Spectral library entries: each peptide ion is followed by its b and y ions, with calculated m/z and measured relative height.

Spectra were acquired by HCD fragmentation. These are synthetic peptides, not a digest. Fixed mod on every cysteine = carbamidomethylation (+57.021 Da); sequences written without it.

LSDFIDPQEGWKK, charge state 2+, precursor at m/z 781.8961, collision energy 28
147.113;5 <y1>
201.123;6 <b2>
275.208;7 <y2>
316.150;24 <b3>
436.735;4 <y7(2+)>
461.287;2 <y3>
463.219;29 <b4>
494.248;2 <y8(2+)>
518.309;8 <y4>
550.790;3 <y9(2+)>
576.303;9 <b5>
624.325;15 <y10(2+)>
647.351;5 <y5>
681.838;17 <y11(2+)>
691.330;22 <b6>
725.354;19 <y12(2+)>
775.410;2 <y6>
872.462;100 <y7>
916.441;1 <b8>
987.489;51 <y8>
1045.484;2 <b9>
1100.573;20 <y9>
1102.505;1 <b10>
1247.642;6 <y10>
1288.584;2 <b11>
1362.669;5 <y11>
1449.701;2 <y12>

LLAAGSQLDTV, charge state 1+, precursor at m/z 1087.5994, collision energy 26
219.134;1 <y2>
227.175;6 <b2>
298.213;12 <b3>
369.250;11 <b4>
426.271;14 <b5>
447.245;7 <y4>
513.303;17 <b6>
575.304;27 <y5>
641.362;100 <b7>
662.336;14 <y6>
719.357;20 <y7>
754.446;88 <b8>
790.394;57 <y8>
861.431;51 <y9>
869.473;91 <b9>
970.520;53 <b10>
974.515;4 <y10>

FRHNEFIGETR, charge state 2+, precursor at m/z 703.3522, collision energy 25
175.119;13 <y1>
276.167;100 <y2>
304.177;22 <b2>
441.236;4 <b3>
462.231;4 <y4>
551.767;11 <y9(2+)>
555.279;3 <b4>
565.773;3 <b9(2+)>
575.315;2 <y5>
616.296;4 <b10(2+)>
629.818;2 <y10(2+)>
684.321;16 <b5>
722.383;17 <y6>
831.390;3 <b6>
851.426;4 <y7>
944.474;5 <b7>
965.469;4 <y8>
1001.495;2 <b8>
1102.528;37 <y9>
1130.538;68 <b9>
1231.585;8 <b10>

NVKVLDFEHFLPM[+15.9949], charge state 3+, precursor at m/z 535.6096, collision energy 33
166.053;38 <y1>
214.119;13 <b2>
263.106;100 <y2>
335.200;1 <b6(2+)>
342.214;2 <b3>
376.190;1 <y3>
408.734;1 <b7(2+)>
441.282;8 <b4>
541.785;94 <b9(2+)>
554.366;3 <b5>
615.319;55 <b10(2+)>
660.317;1 <y5>
669.393;10 <b6>
671.861;23 <b11(2+)>
789.360;6 <y6>
816.461;2 <b7>
945.504;15 <b8>
1082.563;3 <b9>
1229.631;1 <b10>